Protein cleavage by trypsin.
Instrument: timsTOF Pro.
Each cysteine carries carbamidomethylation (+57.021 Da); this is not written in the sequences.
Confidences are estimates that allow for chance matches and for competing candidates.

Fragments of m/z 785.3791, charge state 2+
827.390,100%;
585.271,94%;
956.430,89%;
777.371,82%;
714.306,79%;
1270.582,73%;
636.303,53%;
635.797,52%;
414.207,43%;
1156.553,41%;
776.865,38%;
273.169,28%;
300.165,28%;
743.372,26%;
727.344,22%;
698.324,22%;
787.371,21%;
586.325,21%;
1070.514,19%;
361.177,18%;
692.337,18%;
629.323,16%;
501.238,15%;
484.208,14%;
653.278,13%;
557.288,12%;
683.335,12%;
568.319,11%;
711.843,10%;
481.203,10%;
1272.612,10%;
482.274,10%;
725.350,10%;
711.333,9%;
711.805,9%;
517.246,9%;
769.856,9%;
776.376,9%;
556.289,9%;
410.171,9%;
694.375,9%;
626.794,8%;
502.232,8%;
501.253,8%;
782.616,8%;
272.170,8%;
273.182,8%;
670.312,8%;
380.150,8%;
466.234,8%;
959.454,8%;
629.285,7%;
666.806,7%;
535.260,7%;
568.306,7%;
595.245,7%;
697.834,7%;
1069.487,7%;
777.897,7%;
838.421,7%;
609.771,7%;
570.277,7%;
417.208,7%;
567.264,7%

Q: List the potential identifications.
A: WLNSLELESHADR
P(correct): 0.99
Not ruled out: none close

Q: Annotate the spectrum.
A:
- a2, 272.17
- b2, 300.17
- y3, 361.18
- b3, 414.21
- y4-NH3, 481.20
- b4-NH3, 484.21
- b4, 501.24
- y9++, 535.26
- y5-H2O, 567.26
- y5, 585.27
- y11-H2O++, 626.79
- y11++, 635.80
- y11++ isotope, 636.30
- y12-H2O++, 683.34
- y12++, 692.34
- b12++, 698.32
- y6, 714.31
- b6-H2O, 725.35
- b6, 743.37
- parent-H2O++, 776.38
- parent-NH3++, 776.87
- y7, 827.39
- b7-H2O, 838.42
- y8, 956.43
- y10, 1156.55
- y11, 1270.58

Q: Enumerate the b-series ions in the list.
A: b2, b3, b4, b6 and b12.